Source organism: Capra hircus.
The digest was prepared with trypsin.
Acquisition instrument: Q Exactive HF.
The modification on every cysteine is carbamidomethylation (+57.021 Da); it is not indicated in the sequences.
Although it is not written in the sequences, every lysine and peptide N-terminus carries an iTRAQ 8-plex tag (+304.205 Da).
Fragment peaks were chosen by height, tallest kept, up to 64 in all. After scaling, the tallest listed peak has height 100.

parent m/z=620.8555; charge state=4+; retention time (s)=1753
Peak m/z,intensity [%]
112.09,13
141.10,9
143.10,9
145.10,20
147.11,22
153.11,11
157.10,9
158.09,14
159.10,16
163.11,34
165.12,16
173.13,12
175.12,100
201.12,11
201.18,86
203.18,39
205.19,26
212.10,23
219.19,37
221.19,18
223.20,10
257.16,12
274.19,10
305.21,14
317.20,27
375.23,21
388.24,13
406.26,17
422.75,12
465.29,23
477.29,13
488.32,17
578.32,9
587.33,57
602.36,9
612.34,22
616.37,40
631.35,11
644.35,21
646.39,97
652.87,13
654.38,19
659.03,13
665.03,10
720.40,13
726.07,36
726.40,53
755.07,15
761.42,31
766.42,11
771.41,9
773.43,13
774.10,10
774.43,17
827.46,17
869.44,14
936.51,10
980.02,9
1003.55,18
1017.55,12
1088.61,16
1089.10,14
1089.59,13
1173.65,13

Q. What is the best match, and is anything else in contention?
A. TARPNITDNKDGTITVR (prob. 0.99)

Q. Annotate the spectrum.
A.
* 175.12 = y1+
* 274.19 = y2+
* 375.23 = y3+
* 488.32 = y4+
* 646.39 = y6+
* 761.42 = y7+
* 654.38 = y9++
* 406.26 = b1+
* 477.29 = b2+
* 317.20 = b3++
* 422.75 = b5++
* 1173.65 = b8+
* 587.33 = b8++
* 644.35 = b9++
* 612.34 = b11+++
* 631.35 = b12+++
* 665.03 = b13+++
* 158.09 = y1-NH3+
* 257.16 = y2-NH3+
* 616.37 = b3-NH3+
* 827.46 = b5-NH3+
* 578.32 = b8-H2O++
* 173.13 = int. TV-CO
* 201.12 = int. TV
* 212.10 = int. PN
* 112.09 = Imm-R-NH3

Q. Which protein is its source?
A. Filamin C (FLNC, A0A452FH25), residues 1804 to 1820.

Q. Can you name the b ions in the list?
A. b1, b2, b3, b5, b8, b9, b11, b12 and b13.

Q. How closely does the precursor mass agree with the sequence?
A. The calculated value is m/z 620.8565, and the resulting error is -1.6 ppm.

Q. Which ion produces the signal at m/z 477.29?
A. The identity of the m/z 477.29 peak is b2+: the first 2 residues (TA), charge 1+.